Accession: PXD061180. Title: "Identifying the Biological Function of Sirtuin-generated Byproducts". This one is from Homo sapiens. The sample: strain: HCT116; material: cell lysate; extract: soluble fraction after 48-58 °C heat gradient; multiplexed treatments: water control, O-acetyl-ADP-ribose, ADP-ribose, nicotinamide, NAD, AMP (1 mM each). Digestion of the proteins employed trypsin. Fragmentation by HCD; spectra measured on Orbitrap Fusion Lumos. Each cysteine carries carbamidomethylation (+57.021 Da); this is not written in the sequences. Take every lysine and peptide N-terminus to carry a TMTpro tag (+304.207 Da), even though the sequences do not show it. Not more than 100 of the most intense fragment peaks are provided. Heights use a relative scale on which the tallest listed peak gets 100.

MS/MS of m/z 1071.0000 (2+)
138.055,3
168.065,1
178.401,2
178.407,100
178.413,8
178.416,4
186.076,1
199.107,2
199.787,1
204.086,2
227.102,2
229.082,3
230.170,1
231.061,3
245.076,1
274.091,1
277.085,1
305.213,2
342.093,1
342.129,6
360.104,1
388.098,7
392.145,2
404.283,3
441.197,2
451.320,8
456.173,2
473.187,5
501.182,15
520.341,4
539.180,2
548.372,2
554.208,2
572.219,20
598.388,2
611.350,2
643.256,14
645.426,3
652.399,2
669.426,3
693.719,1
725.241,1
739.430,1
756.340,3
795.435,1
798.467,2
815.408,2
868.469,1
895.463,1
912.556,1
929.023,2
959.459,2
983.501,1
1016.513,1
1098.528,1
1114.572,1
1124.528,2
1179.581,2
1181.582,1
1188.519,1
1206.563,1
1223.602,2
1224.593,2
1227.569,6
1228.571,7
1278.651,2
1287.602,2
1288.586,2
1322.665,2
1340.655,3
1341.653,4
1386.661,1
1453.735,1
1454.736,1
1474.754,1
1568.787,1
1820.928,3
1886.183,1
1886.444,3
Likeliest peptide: VTFSEDDEIINPEDVD
P(correct): 75%
Runners-up: anything else - 25%
Fragment matches: 1228.571 b8 iso1; 1227.569 b8; 1341.653 b9 iso1; 404.283 b1; 1340.655 b9; 652.399 b3; 305.213 whole tag; 1098.528 b7; 1454.736 b10 iso1; 1453.735 b10; 868.469 b5; 739.430 b4; 983.501 b6